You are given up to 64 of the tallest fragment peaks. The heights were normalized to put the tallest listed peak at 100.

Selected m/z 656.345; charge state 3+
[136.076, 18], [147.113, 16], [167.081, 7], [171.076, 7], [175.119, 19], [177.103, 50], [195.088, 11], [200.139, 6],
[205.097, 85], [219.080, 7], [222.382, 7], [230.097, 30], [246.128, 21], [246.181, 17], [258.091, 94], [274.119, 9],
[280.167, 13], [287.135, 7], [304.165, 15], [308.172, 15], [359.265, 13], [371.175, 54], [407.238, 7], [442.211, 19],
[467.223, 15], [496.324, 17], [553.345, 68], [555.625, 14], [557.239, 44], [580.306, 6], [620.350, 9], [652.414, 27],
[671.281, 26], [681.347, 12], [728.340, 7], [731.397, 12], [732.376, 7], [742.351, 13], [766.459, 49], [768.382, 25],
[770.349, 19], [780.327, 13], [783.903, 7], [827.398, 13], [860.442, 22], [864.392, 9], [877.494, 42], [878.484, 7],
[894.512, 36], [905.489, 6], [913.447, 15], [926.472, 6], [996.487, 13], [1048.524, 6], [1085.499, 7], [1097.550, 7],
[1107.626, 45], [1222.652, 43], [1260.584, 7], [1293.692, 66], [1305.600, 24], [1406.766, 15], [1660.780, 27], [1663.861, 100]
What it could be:
1. FGVPC(+57.02)IADGGVQNVGHIVK, probability 99%
Chemical formula: C87H139N25O25S | Monoisotopic mass: 1966.0095 Da | Cleavages seen: 15 of 18 | Protein match: Inosine-5'-monophosphate dehydrogenase (BJF96_g4353, A0A444S9X2) | Protein positions: 369-387 | Protein's organism: Verticillium dahliae | Residues the ladder does not order: F1-G2, G9-V11
Peak labels:
[136.076, 18] [unassigned], [147.113, 16] [y(1)], [167.081, 7] [unassigned], [171.076, 7] [unassigned], [175.119, 19] [unassigned], [177.103, 50] [a(2)], [195.088, 11] [internal-GH], [200.139, 6] [unassigned],
[205.097, 85] [b(2)], [219.080, 7] [unassigned], [222.382, 7] [unassigned], [230.097, 30] [internal-PC(+57.02)-28], [246.128, 21] [internal-C(+57.02)I-28], [246.181, 17] [y(2)], [258.091, 94] [internal-PC(+57.02)], [274.119, 9] [internal-C(+57.02)I],
[280.167, 13] [unassigned], [287.135, 7] [unassigned], [304.165, 15] [b(3)], [308.172, 15] [internal-GHI], [359.265, 13] [y(3)], [371.175, 54] [internal-PC(+57.02)I], [407.238, 7] [internal-VGHI], [442.211, 19] [internal-PC(+57.02)IA],
[467.223, 15] [unassigned], [496.324, 17] [y(4)], [553.345, 68] [y(5)], [555.625, 14] [unassigned], [557.239, 44] [internal-PC(+57.02)IAD], [580.306, 6] [unassigned], [620.350, 9] [unassigned], [652.414, 27] [y(6)],
[671.281, 26] [unassigned], [681.347, 12] [unassigned], [728.340, 7] [unassigned], [731.397, 12] [unassigned], [732.376, 7] [unassigned], [742.351, 13] [unassigned], [766.459, 49] [y(7)], [768.382, 25] [unassigned],
[770.349, 19] [unassigned], [780.327, 13] [unassigned], [783.903, 7] [y(15)(2+)], [827.398, 13] [unassigned], [860.442, 22] [unassigned], [864.392, 9] [unassigned], [877.494, 42] [y(8)-17], [878.484, 7] [unassigned],
[894.512, 36] [y(8)], [905.489, 6] [unassigned], [913.447, 15] [unassigned], [926.472, 6] [unassigned], [996.487, 13] [unassigned], [1048.524, 6] [unassigned], [1085.499, 7] [unassigned], [1097.550, 7] [unassigned],
[1107.626, 45] [y(11)], [1222.652, 43] [y(12)], [1260.584, 7] [unassigned], [1293.692, 66] [y(13)], [1305.600, 24] [unassigned], [1406.766, 15] [y(14)], [1660.780, 27] [unassigned], [1663.861, 100] [y(16)]

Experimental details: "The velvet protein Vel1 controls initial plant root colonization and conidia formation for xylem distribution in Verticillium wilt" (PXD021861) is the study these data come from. This one is from Verticillium dahliae JR2. Conditions of this sample: strain: JR2; material: mycelium; medium: potato dextrose medium; time: 72 h growth; extract: GFP-Trap affinity pull-down. Proteolytic enzyme: trypsin. Spectra from Q Exactive HF. Fragment m/z values are singly charged equivalents where a charge could be assigned, and as recorded otherwise.